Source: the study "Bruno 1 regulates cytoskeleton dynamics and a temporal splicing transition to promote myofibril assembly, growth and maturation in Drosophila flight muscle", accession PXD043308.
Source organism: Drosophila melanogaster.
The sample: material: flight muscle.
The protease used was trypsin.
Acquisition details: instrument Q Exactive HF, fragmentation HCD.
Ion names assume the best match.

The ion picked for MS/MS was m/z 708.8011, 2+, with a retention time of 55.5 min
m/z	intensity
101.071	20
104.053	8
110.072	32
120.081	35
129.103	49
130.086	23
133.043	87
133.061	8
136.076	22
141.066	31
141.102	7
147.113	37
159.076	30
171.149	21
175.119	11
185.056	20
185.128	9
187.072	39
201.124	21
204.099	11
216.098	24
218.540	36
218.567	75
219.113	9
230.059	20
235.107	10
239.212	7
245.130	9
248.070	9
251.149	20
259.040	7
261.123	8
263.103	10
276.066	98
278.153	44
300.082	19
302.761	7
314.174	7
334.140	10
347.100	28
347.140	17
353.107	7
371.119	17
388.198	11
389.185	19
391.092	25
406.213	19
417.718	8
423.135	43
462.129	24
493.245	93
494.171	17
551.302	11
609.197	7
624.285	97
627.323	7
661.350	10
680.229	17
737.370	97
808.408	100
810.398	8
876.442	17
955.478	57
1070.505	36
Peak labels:
mz,ion
101.071,Imm-Q
104.053,Imm-M
120.081,Imm-F
129.103,y1-H2O
130.086,y1-NH3
133.043,Imm-C(cam)
147.113,y1
159.076,a2
185.128,int. AL
187.072,b2
216.098,int. SQ
219.113,int. FA
235.107,int. DF-CO
248.070,int. DC[Carbamidomethyl]-CO
261.123,y2-NH3
263.103,int. DF
276.066,int. DC[Carbamidomethyl]
278.153,y2
334.140,int. DFA
347.100,b3
347.140,int. MSQ
389.185,y3-NH3
391.092,int. DC[Carbamidomethyl]D
406.213,y3
423.135,int. C[Carbamidomethyl]DF
462.129,b4
493.245,y4
494.171,int. C[Carbamidomethyl]DFA
609.197,b5
624.285,y5
680.229,b6
737.370,y6
808.408,y7
955.478,y8
1070.505,y9
Proposed sequence: ADC[Carbamidomethyl]DFALMSQMK, very high
Chemical formula: C58H93N15O20S3
Theoretical neutral mass: 1415.5883 Da
Error: -0.5 ppm
Intensity explained: 72%
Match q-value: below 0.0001
Source protein: SD07787p (Mipep, Q8T8Q1)
Residues: 313-324
Measured neutral mass: 1415.588 Da
Residues whose order the peaks leave open: A1-D2